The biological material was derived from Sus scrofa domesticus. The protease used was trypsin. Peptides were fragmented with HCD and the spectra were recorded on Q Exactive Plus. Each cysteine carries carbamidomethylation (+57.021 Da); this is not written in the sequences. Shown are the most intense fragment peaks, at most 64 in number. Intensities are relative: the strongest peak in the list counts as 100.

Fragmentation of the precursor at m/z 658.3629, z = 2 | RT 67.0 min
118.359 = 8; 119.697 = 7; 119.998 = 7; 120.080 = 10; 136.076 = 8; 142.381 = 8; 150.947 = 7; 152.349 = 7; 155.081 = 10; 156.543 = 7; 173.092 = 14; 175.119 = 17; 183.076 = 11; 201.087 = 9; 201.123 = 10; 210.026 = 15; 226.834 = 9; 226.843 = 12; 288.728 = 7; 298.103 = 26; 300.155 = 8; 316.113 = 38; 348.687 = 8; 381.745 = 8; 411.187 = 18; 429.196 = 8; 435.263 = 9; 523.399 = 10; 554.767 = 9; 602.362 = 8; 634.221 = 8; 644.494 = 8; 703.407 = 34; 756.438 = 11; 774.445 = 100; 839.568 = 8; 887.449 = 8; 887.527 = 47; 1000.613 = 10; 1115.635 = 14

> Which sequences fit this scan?
  EADLLATQSLVR, 99%

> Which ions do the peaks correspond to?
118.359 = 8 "none"; 119.697 = 7 "none"; 119.998 = 7 "none"; 120.080 = 10 "none"; 136.076 = 8 "none"; 142.381 = 8 "none"; 150.947 = 7 "none"; 152.349 = 7 "none"; 155.081 = 10 "none"; 156.543 = 7 "none"; 173.092 = 14 "a2"; 175.119 = 17 "y1"; 183.076 = 11 "b2-H2O"; 201.087 = 9 "b2"; 201.123 = 10 "internal SL"; 210.026 = 15 "none"; 226.834 = 9 "none"; 226.843 = 12 "none"; 288.728 = 7 "none"; 298.103 = 26 "b3-H2O"; 300.155 = 8 "internal ADL"; 316.113 = 38 "b3"; 348.687 = 8 "none"; 381.745 = 8 "none"; 411.187 = 18 "b4-H2O"; 429.196 = 8 "b4"; 435.263 = 9 "y8-H2O++"; 523.399 = 10 "none"; 554.767 = 9 "none"; 602.362 = 8 "y5"; 634.221 = 8 "none"; 644.494 = 8 "none"; 703.407 = 34 "y6"; 756.438 = 11 "y7-H2O"; 774.445 = 100 "y7"; 839.568 = 8 "none"; 887.449 = 8 "none"; 887.527 = 47 "y8"; 1000.613 = 10 "y9"; 1115.635 = 14 "y10"

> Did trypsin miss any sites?
No.

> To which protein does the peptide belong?
Huntingtin-interacting protein 1-related protein (HIP1R, A0A4X1UGG6), residues 567 to 578; the same sequence is also encoded elsewhere (other genes: 1).

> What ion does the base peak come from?
For m/z 774.445, the assignment is y7: the last 7 residues (ATQSLVR), charge 1+.